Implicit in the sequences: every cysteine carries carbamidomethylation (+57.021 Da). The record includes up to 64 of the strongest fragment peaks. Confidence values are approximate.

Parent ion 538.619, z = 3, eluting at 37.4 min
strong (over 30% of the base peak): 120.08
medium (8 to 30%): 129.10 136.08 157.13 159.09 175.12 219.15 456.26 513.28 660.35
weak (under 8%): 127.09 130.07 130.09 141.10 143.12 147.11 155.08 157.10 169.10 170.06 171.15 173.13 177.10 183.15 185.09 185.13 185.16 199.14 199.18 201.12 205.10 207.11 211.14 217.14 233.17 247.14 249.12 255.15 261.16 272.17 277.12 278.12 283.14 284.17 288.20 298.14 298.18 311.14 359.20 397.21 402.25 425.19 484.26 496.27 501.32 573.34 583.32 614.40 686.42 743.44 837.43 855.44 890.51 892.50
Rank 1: SPLWVGGGTVFGPSPR
Conf.: 0.99
Elemental formula: C75H112N20O20 | Explained intensity: 61% | Bond coverage: 11 of 15 | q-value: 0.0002
Assigned peaks: {"Imm-F": 120.08, "internal GP-CO": 127.09, "internal GP": 155.08, "a2": 157.10, "Imm-W": 159.09, "internal TV-CO": 173.13, "y1": 175.12, "internal FG-CO": 177.10, "internal PL-CO": 183.15, "b2": 185.09, "internal TV": 201.12, "internal FG": 205.10, "internal PL": 211.14, "internal VF-CO": 219.15, "internal VF": 247.14, "y2-NH3": 255.15, "y2": 272.17, "b3": 298.18, "y3": 359.20, "y4": 456.26, "b4": 484.26, "y5": 513.28, "b5": 583.32, "y6": 660.35, "b9-H2O": 837.43, "b9": 855.44}

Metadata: The proteins underwent trypsin digestion. Instrument used: Q Exactive HF. Fragmentation used: HCD.